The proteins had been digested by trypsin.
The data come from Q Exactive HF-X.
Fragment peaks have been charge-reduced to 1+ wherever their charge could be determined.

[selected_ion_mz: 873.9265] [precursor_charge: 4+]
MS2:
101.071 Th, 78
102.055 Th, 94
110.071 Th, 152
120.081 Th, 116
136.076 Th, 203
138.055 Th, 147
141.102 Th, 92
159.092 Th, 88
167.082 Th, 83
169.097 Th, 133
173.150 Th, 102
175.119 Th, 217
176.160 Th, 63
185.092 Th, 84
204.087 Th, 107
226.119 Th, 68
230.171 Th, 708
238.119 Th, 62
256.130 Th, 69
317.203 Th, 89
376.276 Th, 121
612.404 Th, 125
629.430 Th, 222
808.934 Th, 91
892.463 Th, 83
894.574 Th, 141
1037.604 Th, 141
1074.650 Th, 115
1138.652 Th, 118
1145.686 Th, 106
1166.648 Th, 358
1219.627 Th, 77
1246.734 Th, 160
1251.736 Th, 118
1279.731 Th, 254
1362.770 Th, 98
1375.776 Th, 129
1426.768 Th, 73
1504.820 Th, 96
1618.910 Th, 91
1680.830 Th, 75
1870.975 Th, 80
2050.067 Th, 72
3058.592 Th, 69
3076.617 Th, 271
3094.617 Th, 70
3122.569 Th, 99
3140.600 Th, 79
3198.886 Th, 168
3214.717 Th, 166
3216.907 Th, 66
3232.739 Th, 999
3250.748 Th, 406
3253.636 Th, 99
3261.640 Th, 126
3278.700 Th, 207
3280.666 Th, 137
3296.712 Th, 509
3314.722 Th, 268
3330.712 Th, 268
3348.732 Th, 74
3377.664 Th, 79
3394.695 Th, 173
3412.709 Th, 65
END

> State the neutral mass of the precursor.
Using (m/z − 1.00728) × 4, the mass is 3491.677 Da.

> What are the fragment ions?
whole tag (230.171) | b6 (1166.648) | b7 (1279.731) | y3 (629.430) | y1 (175.119) | y10 (1246.734) | b5 (1037.604) | y11 (1375.776) | y3-NH3 (612.404) | a6 (1138.652) | a7 (1251.736) | immonium F (120.081) | y8 (1074.650) | y9 (1145.686) | b8-CH4SO (1362.770) | y12 (1504.820) | immonium E (102.055) | b1 (317.203) | b8 (1426.768)

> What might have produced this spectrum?
(+229.16)-SFSK(+229.16)EELM(+15.99)S(+79.97)S(+79.97)DLEETAGSTSIPK(+229.16)R (high, 99%)